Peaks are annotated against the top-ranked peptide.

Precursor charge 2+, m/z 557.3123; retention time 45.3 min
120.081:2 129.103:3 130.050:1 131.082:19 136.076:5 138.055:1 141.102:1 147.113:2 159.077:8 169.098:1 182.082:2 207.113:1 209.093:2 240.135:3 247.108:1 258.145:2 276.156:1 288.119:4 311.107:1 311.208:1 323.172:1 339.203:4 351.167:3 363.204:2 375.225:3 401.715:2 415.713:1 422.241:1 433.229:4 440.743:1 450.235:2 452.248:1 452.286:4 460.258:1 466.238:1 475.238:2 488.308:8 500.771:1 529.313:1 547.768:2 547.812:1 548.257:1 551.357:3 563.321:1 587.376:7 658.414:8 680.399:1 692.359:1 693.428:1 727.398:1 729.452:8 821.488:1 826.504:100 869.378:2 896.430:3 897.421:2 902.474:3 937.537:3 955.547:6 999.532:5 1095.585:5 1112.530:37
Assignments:
147.113: y1
276.156: y2
375.225: y3
488.308: y4
587.376: y5
658.414: y6
729.452: y7
826.504: y8
955.547: y9
159.077: b2
288.119: b3
129.103: y1-H2O
258.145: y2-H2O
937.537: y9-H2O
131.082: a2
141.102: int. PA-CO
169.098: int. PA
240.135: int. PAA
339.203: int. PAAV
452.286: int. PAAVI
551.357: int. PAAVIV
Call: SAEPAAVIVEK (high)
Precursor mass error: +2.1 ppm
Matched intensity: 65%
Bond coverage: 9 of 10
Source protein: Poly(A) polymerase gamma (PAPOLG, Q9BWT3)
Organism: Homo sapiens
Measured neutral mass: 1112.610 Da

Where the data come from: This one is from Homo sapiens. The sample: material: primary tumor tissue (colon); clinical group: colorectal adenocarcinoma; extract: HLA class I peptides (W6/32 immunoprecipitation). Digestion protocol: none (no protease). Instrument = Orbitrap Ascend.